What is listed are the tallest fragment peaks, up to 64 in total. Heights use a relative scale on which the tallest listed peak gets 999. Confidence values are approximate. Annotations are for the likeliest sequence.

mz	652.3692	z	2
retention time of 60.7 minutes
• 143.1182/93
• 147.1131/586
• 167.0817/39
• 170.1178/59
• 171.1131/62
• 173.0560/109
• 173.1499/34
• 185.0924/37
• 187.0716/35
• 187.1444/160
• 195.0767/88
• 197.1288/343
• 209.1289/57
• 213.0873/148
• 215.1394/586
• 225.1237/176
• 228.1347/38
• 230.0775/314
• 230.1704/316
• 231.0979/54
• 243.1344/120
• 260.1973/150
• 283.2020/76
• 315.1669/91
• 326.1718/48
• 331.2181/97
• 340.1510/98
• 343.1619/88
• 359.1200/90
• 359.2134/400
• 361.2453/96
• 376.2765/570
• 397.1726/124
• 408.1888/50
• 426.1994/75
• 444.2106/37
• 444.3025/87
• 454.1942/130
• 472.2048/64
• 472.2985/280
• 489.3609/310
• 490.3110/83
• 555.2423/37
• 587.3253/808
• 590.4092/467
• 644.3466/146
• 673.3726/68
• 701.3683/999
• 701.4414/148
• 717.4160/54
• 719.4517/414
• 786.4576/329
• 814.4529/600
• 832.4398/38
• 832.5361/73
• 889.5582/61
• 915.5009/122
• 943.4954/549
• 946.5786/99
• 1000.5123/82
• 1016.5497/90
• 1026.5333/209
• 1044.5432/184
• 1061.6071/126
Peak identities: y1 = 376.28 | y2 = 489.36 | y3 = 590.41 | y4 = 719.45 | y5 = 832.54 | y6 = 889.56 | y7 = 946.58 | y8 = 1061.61 | b2 = 243.13 | b5 = 472.20 | y4-H2O = 701.44 | b2-H2O = 225.12 | b3-H2O = 340.15 | b4-H2O = 397.17 | b5-H2O = 454.19 | a2 = 215.14 | a5 = 444.21 | GGL internal = 228.13 | DGG internal = 230.08 | IDGG internal = 343.16 | cleaved tag = 230.17
Shortlist: {"EIDGGLETIK[TMT6plex]": "99%"}
PTMs: a TMT 6/10/11-plex tag on K10
Chemical formula: C54[13C]4H99N12[15N]O20
Share of listed intensity explained: 36%
Backbone bonds with an ion: 8 of 9
Source protein: Electron transfer flavoprotein subunit beta (Etfb, Q8MR58)
Protein positions: 164-173
Organism: Drosophila melanogaster
Residues whose order the peaks leave open: E1-I2

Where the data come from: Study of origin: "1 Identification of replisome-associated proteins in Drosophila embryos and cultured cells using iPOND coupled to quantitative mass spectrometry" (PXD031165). This one is from Drosophila melanogaster. The sample: extract: iPOND streptavidin pull-down of EdU-labelled nascent chromatin; multiplexed conditions: EdU pulse and thymidine chase replicates. The protease here was trypsin. For these spectra the fragmentation method was HCD.